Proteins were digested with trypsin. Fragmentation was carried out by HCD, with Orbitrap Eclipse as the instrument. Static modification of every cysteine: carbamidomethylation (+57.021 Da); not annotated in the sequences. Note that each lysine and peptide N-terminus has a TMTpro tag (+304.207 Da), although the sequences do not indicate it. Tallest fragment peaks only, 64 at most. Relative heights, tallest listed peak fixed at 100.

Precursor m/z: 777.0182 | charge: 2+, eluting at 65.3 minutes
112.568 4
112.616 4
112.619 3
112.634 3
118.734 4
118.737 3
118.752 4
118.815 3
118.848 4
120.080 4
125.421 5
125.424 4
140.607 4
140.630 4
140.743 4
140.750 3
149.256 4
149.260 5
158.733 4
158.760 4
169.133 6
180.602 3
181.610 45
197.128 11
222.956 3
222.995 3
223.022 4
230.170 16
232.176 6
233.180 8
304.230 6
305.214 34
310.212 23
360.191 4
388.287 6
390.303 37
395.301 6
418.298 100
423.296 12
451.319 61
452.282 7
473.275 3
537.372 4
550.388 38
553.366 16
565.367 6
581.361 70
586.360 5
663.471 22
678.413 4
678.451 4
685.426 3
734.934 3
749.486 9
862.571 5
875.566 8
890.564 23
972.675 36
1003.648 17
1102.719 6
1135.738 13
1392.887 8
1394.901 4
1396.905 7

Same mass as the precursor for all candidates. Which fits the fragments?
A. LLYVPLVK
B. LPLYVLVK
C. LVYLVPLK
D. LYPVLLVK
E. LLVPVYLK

D, which is LYPVLLVK. The matched b and y ions number 8 for A, 8 for B, 4 for C, 11 for D and 4 for E.

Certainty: firm
Peak annotations: 451.319 = y1+ +K, 550.388 = y2+ +V, 663.471 = y3+ +L, 972.675 = y6+ +PVL, 1135.738 = y7+ +Y, 418.298 = b1+ +L, 581.361 = b2+ +Y, 678.413 = b3+ +P, 890.564 = b5+ +VL, 1003.648 = b6+ +L, 1102.719 = b7+ +V, 390.303 = a1+, 553.366 = a2+, 862.571 = a5+, 169.133 = int(PV-CO), 197.128 = int(PV), 310.212 = int(PVL), 360.191 = int(YPV), 423.296 = int(PVLL), 473.275 = int(YPVL), 305.214 = intact tag